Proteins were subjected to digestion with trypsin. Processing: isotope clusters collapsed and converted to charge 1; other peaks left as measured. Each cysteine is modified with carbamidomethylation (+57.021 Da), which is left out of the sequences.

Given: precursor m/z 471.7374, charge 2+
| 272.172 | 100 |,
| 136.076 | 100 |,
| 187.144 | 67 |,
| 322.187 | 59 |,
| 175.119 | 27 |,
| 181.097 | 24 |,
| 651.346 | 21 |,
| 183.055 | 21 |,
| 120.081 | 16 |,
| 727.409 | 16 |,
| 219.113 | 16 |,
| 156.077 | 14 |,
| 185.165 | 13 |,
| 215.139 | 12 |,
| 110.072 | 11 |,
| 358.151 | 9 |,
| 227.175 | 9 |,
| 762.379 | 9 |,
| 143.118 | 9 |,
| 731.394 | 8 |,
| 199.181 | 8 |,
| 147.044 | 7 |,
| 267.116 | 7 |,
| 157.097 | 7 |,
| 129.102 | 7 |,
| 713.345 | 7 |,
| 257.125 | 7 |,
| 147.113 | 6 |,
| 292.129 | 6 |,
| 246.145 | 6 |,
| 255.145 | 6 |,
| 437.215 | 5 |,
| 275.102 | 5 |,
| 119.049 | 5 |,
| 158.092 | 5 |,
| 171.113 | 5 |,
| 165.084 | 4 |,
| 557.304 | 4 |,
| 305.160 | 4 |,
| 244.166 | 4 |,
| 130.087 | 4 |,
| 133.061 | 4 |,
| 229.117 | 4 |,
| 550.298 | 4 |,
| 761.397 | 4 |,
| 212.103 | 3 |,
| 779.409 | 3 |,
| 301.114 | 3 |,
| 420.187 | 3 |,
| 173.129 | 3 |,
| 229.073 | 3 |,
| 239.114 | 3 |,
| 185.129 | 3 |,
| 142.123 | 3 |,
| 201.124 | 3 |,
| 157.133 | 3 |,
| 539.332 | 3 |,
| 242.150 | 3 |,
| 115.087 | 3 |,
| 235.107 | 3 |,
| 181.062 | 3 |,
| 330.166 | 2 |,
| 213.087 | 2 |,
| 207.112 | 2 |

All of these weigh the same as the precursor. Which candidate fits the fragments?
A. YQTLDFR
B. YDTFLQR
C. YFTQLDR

A, namely YQTLDFR.

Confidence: 0.99
Annotation:
m/z 120.081: imm F
m/z 136.076: imm Y
m/z 158.092: y(1)-NH3
m/z 175.119: y(1)
m/z 275.102: b(2)-NH3
m/z 292.129: b(2)
m/z 305.160: y(2)-NH3
m/z 322.187: y(2)
m/z 330.166: internal TLD
m/z 420.187: y(3)-NH3
m/z 437.215: y(3)
m/z 550.298: y(4)
m/z 651.346: y(5)
m/z 761.397: y(6)-H2O
m/z 762.379: y(6)-NH3
m/z 779.409: y(6)